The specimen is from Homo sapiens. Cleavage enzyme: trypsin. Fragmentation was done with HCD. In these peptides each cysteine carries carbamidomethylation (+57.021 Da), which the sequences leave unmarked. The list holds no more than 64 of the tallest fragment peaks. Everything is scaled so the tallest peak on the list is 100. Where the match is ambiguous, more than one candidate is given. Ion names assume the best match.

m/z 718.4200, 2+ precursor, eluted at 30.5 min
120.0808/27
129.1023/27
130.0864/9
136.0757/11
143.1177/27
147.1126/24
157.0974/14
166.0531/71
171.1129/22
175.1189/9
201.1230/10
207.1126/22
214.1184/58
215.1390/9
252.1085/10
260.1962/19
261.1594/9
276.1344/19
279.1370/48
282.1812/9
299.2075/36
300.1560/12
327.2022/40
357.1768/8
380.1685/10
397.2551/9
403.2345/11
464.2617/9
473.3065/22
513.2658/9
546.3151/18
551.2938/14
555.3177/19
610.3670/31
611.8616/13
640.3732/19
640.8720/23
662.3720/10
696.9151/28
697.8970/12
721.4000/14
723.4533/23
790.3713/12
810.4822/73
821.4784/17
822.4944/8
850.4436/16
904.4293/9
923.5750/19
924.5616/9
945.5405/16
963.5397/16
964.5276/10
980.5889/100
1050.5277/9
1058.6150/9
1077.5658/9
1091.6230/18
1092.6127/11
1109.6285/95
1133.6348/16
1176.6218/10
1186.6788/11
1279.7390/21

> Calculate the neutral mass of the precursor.
1434.825 Da; that is (m/z − 1.00728) times 2.

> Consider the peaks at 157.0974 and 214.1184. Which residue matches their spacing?
They sit 57.0210 apart, and that matches glycine (G) (residue mass 57.0215).

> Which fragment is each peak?
147.1126 = y1, 260.1962 = y2, 473.3065 = y4, 610.3670 = y5, 723.4533 = y6, 810.4822 = y7, 923.5750 = y8, 980.5889 = y9, 1109.6285 = y10, 555.3177 = y10++, 611.8616 = y11++, 1279.7390 = y12, 640.3732 = y12++, 157.0974 = b1, 214.1184 = b2, 327.2022 = b3, 513.2658 = b5, 1077.5658 = b10, 130.0864 = y1-NH3, 1091.6230 = y10-H2O, 1092.6127 = y10-NH3, 546.3151 = y10-H2O++, 129.1023 = a1, 299.2075 = a3, 143.1177 = internal GI-CO, 171.1129 = internal GI, 201.1230 = internal LS, 252.1085 = internal HN, 300.1560 = internal GIE, 357.1768 = internal GIEG, 464.2617 = internal LHNV, 640.8720 = y12++ M+1

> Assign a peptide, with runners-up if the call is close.
(carb)-LGIEGLSLHNVLK
Match probability: 0.99
Other possibilities: none close

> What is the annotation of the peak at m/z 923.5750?
The peak at m/z 923.5750 comes from y8, that is, the last 8 residues (LSLHNVLK), charge 1+.

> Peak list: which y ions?
y1, y2, y4, y5, y6, y7, y8, y9, y10, y11 and y12.